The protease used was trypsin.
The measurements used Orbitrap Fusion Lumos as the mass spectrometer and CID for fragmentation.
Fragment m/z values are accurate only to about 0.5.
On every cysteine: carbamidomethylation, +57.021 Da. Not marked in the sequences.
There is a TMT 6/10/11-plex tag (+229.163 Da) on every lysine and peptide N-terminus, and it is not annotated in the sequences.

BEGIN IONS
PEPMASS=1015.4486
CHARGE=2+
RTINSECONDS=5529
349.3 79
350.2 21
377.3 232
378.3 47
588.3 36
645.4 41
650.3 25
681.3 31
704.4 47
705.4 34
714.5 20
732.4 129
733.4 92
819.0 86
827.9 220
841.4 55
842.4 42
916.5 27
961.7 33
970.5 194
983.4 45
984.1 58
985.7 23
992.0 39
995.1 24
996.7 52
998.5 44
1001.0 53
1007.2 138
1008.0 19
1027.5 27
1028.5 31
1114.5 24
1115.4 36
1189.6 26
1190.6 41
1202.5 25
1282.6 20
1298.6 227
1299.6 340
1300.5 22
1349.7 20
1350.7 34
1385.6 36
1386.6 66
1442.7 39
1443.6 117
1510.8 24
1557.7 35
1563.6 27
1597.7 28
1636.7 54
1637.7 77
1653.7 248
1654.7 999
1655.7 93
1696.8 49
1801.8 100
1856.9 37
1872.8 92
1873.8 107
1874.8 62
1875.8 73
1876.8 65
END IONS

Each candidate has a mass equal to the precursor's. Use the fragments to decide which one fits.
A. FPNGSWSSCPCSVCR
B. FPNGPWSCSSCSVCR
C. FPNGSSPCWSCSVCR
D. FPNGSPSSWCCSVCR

D, sequence FPNGSPSSWCCSVCR. The number of matched b and y ions is 10 for A, 8 for B, 13 for C and 15 for D.

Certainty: 99%
Fragment assignments:
  349.3 a1
  377.3 b1
  378.3 b1+i
  588.3 b3
  645.4 b4
  681.3 y5
  704.4 a5
  714.5 b5-H2O
  732.4 b5
  841.4 y6
  916.5 b7
  1007.2 p-NH3²⁺
  1027.5 y7
  1114.5 y8
  1189.6 b9
  1298.6 y10
  1349.7 b10
  1385.6 y11
  1442.7 y12
  1636.7 y14-NH3
  1653.7 y14